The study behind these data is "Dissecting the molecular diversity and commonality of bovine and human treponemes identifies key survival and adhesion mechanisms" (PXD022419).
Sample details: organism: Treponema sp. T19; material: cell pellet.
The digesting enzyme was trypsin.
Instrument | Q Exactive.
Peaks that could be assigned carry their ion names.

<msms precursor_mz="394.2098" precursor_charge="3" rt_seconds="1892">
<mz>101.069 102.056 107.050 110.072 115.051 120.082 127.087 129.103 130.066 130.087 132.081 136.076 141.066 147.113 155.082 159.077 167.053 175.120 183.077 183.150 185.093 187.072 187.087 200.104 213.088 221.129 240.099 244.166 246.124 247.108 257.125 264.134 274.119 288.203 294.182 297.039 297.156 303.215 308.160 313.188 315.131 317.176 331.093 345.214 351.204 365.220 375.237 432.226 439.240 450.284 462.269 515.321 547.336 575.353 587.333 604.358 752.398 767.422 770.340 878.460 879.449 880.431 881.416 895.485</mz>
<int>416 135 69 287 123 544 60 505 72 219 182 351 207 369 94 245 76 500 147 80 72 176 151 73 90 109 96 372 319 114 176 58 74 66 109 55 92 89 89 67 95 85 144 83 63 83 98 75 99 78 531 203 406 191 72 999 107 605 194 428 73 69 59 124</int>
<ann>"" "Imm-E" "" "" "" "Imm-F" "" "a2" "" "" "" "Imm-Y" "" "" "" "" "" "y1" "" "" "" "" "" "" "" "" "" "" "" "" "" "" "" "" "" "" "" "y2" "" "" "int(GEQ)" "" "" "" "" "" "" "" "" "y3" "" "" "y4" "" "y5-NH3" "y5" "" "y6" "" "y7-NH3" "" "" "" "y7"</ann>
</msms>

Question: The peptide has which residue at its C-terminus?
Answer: Arginine, written R.

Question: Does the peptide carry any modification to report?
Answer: None.

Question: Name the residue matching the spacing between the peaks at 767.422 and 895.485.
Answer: That is a gap of 128.063, so it matches glutamine (Q) (residue mass 128.059).

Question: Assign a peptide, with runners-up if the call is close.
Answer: VGEQYGPFKR
Match confidence: 99%
Could also be: nothing close

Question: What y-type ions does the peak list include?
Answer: y1, y2, y3, y4, y5, y6 and y7.

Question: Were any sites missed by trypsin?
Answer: missed=1; after K9.

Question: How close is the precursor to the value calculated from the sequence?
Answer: Expected m/z 394.2085; deviation +3.3 ppm.

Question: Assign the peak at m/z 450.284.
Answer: m/z 450.284 is assigned as y3, that is, the last 3 residues (FKR), charge 1+.